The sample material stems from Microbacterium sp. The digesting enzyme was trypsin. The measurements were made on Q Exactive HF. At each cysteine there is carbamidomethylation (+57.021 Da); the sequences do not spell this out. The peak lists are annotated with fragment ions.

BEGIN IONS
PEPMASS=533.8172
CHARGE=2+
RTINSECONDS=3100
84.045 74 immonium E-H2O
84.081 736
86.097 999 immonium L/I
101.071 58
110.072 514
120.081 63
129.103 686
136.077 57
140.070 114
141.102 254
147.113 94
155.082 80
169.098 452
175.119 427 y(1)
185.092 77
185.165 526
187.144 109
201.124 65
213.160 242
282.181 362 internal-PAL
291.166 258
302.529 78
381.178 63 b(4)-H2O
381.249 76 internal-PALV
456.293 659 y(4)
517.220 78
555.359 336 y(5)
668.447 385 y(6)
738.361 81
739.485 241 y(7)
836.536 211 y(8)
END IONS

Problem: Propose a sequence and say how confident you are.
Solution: ETPALVPAIR [0.99]

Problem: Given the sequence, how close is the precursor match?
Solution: The mass error is +1.5 ppm, as the calculated m/z is 533.8164.

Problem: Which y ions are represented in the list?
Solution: y1, y4, y5, y6, y7 and y8.